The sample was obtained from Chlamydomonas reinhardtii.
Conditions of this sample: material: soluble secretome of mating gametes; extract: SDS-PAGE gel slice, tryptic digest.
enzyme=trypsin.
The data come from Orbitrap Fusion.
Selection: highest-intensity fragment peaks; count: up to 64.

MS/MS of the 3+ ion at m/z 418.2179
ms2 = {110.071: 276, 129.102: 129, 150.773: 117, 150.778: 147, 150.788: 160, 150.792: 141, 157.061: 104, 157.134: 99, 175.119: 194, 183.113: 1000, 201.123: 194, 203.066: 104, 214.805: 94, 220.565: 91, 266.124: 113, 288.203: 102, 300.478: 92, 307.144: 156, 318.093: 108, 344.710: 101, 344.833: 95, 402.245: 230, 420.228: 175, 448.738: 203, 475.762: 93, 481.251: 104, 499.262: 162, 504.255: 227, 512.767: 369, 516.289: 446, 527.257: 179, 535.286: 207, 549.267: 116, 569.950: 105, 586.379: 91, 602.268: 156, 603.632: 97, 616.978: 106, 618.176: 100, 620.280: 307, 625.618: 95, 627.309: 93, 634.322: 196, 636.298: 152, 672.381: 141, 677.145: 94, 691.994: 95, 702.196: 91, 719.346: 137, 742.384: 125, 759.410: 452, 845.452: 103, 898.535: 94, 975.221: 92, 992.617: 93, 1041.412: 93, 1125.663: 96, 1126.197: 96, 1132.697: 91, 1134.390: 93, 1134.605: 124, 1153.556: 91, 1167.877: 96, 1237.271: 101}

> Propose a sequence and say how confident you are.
{"EVGAHSGVNNIR": "99%"}

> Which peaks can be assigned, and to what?
759.410: y7; 516.289: y4; 512.767: y10 2+; 620.280: b7-H2O; 110.071: H immonium; 402.245: y3; 504.255: y10-NH3 2+; 448.738: y8 2+; 201.123: a2; 175.119: y1; 499.262: y4-NH3; 672.381: y6; 719.346: b8-H2O; 742.384: y7-NH3; 266.124: internal GAH; 288.203: y2

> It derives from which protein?
AD domain-containing protein (CHLRE_10g421850v5, A8ICM2), residues 44 to 55.